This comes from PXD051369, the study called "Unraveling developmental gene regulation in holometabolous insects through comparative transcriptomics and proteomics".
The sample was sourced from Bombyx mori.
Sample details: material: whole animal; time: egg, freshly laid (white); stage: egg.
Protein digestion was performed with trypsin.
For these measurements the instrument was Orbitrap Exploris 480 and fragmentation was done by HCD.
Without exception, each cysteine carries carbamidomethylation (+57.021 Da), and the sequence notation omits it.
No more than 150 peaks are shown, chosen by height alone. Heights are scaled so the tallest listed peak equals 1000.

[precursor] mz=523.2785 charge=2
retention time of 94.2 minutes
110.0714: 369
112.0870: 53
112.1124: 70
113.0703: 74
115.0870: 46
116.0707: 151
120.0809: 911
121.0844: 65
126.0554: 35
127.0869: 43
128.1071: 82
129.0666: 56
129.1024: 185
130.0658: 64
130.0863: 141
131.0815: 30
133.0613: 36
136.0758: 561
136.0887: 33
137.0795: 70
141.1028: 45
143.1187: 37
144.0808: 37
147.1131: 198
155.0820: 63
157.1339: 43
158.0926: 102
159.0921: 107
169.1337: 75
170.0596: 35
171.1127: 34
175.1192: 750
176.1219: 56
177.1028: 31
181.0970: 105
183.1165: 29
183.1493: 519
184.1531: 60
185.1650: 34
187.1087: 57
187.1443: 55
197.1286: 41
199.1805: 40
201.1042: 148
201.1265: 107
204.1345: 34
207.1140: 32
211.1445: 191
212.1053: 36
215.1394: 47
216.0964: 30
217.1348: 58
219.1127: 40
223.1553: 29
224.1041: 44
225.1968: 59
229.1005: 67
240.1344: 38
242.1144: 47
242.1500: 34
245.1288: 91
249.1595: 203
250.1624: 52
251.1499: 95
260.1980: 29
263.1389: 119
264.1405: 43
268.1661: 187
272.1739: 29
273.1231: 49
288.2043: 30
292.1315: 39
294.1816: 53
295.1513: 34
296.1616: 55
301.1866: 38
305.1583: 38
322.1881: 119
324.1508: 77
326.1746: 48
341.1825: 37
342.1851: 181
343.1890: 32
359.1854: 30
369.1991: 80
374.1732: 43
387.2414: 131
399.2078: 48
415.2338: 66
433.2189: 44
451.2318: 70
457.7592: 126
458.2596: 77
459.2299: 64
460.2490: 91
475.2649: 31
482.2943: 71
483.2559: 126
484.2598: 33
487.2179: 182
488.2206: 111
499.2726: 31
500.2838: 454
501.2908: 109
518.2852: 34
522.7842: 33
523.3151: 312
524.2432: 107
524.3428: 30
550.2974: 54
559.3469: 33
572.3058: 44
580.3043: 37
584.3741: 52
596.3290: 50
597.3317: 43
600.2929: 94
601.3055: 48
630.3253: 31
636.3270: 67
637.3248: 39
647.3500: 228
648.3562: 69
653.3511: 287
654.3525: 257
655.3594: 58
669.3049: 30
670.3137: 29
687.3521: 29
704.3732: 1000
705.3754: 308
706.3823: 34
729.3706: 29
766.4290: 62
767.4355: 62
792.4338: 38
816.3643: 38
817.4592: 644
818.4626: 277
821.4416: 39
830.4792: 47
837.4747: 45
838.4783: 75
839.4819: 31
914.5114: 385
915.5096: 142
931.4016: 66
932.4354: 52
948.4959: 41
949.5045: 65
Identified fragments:
112.0870 R-NH3 immonium
120.0809 F immonium
121.0844 F immonium iso1
143.1187 LG-CO internal
158.0926 y1-NH3
171.1127 LG internal
175.1192 y1
176.1219 y1 iso1
183.1493 PL-CO internal
184.1531 PL-CO internal iso1
201.1042 a2
211.1445 PL internal
217.1348 FP-CO internal
229.1005 b2
245.1288 FP internal
268.1661 PLG internal
273.1231 y2-NH3
342.1851 b3
343.1890 b3 iso1
399.2078 b4
415.2338 PLGF internal
457.7592 y8++
458.2596 y8++ iso1
483.2559 y4-NH3
484.2598 y4-NH3 iso1
500.2838 y4
501.2908 y4 iso1
630.3253 y5-NH3
647.3500 y5
648.3562 y5 iso1
687.3521 y6-NH3
704.3732 y6
705.3754 y6 iso1
706.3823 y6 iso2
817.4592 y7
818.4626 y7 iso1
914.5114 y8
915.5096 y8 iso1
Best hit: MPLGFPLDR
ID confidence: almost certain
PTMs: none
Calculated mass: 1044.5426 Da
Explained intensity: 49%
Bonds covered: 6 of 8
Neutral mass: 1044.542 Da